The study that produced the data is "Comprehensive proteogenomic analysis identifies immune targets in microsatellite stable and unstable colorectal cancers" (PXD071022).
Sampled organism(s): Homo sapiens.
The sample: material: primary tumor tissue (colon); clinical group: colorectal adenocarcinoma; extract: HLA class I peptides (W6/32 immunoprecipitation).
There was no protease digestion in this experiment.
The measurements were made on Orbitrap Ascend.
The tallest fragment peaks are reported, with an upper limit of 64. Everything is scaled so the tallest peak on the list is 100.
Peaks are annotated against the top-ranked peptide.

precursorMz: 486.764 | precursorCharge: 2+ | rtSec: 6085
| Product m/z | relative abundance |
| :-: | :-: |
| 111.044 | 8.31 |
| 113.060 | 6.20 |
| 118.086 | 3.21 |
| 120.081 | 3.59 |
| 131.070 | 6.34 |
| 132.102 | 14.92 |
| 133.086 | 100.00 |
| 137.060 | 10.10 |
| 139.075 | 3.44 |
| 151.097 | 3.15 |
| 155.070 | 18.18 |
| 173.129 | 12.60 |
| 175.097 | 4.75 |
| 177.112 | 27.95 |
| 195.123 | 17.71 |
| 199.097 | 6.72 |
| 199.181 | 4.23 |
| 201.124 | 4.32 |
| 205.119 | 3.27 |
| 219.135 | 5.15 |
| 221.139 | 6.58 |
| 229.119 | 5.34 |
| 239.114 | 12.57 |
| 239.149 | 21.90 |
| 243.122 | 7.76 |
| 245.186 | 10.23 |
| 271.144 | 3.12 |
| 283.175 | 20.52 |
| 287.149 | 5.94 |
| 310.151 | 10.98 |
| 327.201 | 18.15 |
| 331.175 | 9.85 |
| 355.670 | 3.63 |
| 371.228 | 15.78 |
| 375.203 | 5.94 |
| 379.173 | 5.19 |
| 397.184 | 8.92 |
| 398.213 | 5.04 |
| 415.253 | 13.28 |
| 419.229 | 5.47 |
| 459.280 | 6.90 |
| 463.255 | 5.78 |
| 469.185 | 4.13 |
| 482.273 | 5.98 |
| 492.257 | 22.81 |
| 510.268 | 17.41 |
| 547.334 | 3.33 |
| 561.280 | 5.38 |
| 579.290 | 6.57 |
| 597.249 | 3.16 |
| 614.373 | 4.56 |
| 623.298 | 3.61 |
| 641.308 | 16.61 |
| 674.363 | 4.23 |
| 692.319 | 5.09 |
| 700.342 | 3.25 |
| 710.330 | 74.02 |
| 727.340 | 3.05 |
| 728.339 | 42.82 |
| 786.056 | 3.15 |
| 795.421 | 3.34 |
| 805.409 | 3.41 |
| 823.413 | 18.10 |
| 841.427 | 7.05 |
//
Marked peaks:
132.102	y1 +L
245.186	y2 +L
463.255	y4 +MS
239.114	b2 +TH
310.151	b3 +A
397.184	b4 +S
199.097	b4++
510.268	b5 +I
641.308	b6 +M
728.339	b7 +S
841.427	b8 +L
379.173	b4-H2O
492.257	b5-H2O
623.298	b6-H2O
710.330	b7-H2O
355.670	b7-H2O++
823.413	b8-H2O
482.273	a5
700.342	a7
Top candidate: THASIMSLL
Assignment confidence: very high
Also possible: none close
Share of listed intensity explained: 40%
Bond coverage: 7 of 8